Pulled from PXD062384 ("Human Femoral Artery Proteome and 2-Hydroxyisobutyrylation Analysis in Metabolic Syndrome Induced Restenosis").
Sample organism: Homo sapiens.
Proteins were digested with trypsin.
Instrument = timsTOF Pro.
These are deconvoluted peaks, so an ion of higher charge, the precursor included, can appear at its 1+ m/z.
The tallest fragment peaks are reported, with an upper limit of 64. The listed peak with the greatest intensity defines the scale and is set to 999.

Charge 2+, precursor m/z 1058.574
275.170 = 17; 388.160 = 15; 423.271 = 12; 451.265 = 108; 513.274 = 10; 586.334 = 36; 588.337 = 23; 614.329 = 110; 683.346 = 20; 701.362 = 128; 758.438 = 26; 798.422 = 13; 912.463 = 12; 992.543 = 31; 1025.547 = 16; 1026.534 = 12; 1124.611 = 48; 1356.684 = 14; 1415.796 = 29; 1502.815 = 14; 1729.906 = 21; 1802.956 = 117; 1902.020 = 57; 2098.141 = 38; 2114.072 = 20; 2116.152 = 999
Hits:
  TIVHYSPNLVFSGIEAIQK 99%
Modifications: none; Monoisotopic mass: 2115.1364 Da; Share of listed intensity explained: 95%; Backbone bonds with an ion: 12 of 18; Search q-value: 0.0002; Protein match: Integrin alpha-1 (ITGA1, P56199); Residues: 857-875; Taxon: Homo sapiens; Precursor neutral mass: 2115.133 Da
Assignments: precursor = 2116.152; b6 = 701.362; y16 = 1802.956; b5 = 614.329; b4 = 451.265; y17 = 1902.020; b10 = 1124.611; a5 = 586.334; y9 = 992.543; y13 = 1415.796; y7 = 758.438; y5 = 588.337; b6-H2O = 683.346; y2 = 275.170; b9 = 1025.547; int. HYS = 388.160; y14 = 1502.815; b7 = 798.422; a4 = 423.271; b8 = 912.463; b9 2+ = 513.274